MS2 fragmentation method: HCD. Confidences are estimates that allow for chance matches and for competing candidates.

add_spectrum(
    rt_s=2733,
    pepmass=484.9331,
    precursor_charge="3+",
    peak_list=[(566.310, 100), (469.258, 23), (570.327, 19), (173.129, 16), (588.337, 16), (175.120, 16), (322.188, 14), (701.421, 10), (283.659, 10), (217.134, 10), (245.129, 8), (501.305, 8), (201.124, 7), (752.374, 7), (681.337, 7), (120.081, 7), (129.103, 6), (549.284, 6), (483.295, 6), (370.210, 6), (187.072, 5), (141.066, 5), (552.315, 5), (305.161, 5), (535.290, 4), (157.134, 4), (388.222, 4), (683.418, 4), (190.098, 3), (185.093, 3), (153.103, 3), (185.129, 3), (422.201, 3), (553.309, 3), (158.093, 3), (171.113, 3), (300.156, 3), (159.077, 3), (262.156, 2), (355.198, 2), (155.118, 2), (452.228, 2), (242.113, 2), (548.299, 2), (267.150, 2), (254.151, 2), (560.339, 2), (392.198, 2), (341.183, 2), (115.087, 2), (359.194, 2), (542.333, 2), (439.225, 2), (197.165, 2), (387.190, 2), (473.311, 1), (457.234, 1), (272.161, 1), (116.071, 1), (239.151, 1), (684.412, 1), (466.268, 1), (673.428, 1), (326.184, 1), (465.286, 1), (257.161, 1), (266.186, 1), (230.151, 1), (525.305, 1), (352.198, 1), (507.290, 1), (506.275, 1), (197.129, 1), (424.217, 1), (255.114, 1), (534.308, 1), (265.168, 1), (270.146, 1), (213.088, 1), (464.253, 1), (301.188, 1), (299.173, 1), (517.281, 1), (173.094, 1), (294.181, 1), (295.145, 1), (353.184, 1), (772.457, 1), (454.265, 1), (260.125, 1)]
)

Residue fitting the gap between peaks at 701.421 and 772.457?
Gap: 71.036 | Match: alanine (A) | Residue mass: 71.037

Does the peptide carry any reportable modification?
Modifications to report: none.

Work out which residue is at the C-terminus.
Arginine, symbol R.

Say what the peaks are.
{"y4": 566.310, "y3": 469.258, "b6-H2O": 570.327, "internal SI-CO": 173.129, "b6": 588.337, "y1": 175.120, "y2": 322.188, "b7": 701.421, "y4^2+": 283.659, "internal PF-CO": 217.134, "internal PF": 245.129, "b5": 501.305, "internal SI": 201.124, "y6": 752.374, "y5": 681.337, "imm(F)": 120.081, "y4-NH3": 549.284, "b5-H2O": 483.295, "b4-H2O": 370.210, "internal AD": 187.072, "internal AS-H2O": 141.066, "y2-NH3": 305.161, "internal IA-CO": 157.134, "b4": 388.222, "b7-H2O": 683.418, "internal DP-CO": 185.093, "internal IA": 185.129, "y1-NH3": 158.093, "internal IAD": 300.156, "internal AS": 159.077, "y3-NH3": 452.228, "internal TAS-H2O": 242.113, "y4-H2O": 548.299, "internal FF-CO": 267.150, "internal ASI-H2O": 254.151, "a6": 560.339, "internal PFF": 392.198, "internal ASIS": 359.194, "internal SIAD": 387.190, "a5": 473.311, "internal ASI": 272.161, "a7": 673.428, "b2": 230.151, "internal DP": 213.088, "b3": 301.188, "internal TA": 173.094, "internal FF": 295.145, "b8": 772.457, "internal TAS": 260.125}

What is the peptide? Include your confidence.
KTASISIADPFFR
Assignment confidence: secure
Could also be: none

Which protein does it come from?
Butyrophilin subfamily 3 member A1 (BTN3A1, O00481), residues 231 to 243; number of other genes with the same peptide: 2.

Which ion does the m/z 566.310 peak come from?
You are looking at y4 at m/z 566.310, which corresponds to the last 4 residues (PFFR), charge 1+.